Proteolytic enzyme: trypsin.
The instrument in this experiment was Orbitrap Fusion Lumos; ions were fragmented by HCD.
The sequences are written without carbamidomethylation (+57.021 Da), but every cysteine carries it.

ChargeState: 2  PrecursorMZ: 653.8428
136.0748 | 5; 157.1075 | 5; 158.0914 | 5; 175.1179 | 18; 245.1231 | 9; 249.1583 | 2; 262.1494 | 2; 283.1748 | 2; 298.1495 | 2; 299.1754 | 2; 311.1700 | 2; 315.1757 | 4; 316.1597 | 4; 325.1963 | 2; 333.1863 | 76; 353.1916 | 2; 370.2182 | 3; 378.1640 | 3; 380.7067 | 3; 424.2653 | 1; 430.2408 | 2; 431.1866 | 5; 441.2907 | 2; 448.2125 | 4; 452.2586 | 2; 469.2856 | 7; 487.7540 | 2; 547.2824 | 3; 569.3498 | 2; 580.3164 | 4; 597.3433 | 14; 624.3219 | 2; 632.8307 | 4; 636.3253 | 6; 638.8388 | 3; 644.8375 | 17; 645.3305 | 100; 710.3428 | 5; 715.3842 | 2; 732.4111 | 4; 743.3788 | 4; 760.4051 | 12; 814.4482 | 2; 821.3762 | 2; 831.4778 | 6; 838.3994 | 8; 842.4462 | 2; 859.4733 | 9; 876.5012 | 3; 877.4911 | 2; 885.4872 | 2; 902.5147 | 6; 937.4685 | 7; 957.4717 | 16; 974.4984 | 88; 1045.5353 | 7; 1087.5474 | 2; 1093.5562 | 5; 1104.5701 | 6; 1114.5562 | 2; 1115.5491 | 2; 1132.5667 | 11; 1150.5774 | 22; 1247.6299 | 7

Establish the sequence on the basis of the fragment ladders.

The neutral mass calculated from the precursor m/z 653.8428 and charge 2+ is 1305.671 Da.

y series read C-terminus first; origin at water plus a proton (19.018):
y1 175.1179: +156.1001 = R
y2 262.1494: +87.0315 = S
y3 333.1863: +71.0369 = A
y4 448.2125: +115.0262 = D
y5 547.2824: +99.0699 = V
y6 710.3428: +163.0604 = Y
y7 838.3994: +128.0566 = Q
y8 937.4685: +99.0691 = V
y 1093.5562: +156.0877 = a gap consistent with R, or G + V
y 1150.5774: +57.0212 = G
The last y ion falls 156.10 short of MH+, which corresponds to R

Here is the b series, read from the N-terminus and starting from a proton (1.007):
b 370.2182: +369.2109 = a gap, left open
b 469.2856: +99.0674 = V
b 597.3433: +128.0577 = Q
b 760.4051: +163.0618 = Y
b 859.4733: +99.0682 = V
b 974.4984: +115.0251 = D
b 1045.5353: +71.0369 = A
b 1132.5667: +87.0314 = S
MH+ less water exceeds the last b ion by 156.10, corresponding to R

These steps get as far as RG<156.0877>VQYVDASR, leaving the gaps open.

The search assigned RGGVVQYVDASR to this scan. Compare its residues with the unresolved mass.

156.0877 = GV (calculated 156.090)
The whole peptide comes to 1305.679 Da, against 1305.671 measured.

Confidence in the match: 99%
Peak assignments: 136.0748 is immonium Y, 157.1075 is y1-H2O, 158.0914 is y1-NH3, 175.1179 is y1, 245.1231 is y2-NH3, 262.1494 is y2, 299.1754 is b6²⁺, 315.1757 is y3-H2O, 316.1597 is y3-NH3, 333.1863 is y3, 353.1916 is b4-NH3, 370.2182 is b4, 378.1640 is int. YVD, 380.7067 is b7²⁺, 430.2408 is b8²⁺, 431.1866 is y4-NH3, 441.2907 is a5, 448.2125 is y4, 452.2586 is b5-NH3, 469.2856 is b5, 487.7540 is b9²⁺, 547.2824 is y5, 569.3498 is a6, 580.3164 is b6-NH3, 597.3433 is b6, 644.8375 is p-H2O²⁺, 645.3305 is p-NH3²⁺, 710.3428 is y6, 732.4111 is a7, 743.3788 is b7-NH3, 760.4051 is b7, 821.3762 is y7-NH3, 831.4778 is a8, 838.3994 is y7, 842.4462 is b8-NH3, 859.4733 is b8, 937.4685 is y8, 957.4717 is b9-NH3, 974.4984 is b9, 1045.5353 is b10, 1093.5562 is y10, 1104.5701 is a11, 1114.5562 is b11-H2O, 1115.5491 is b11-NH3, 1132.5667 is b11, 1150.5774 is y11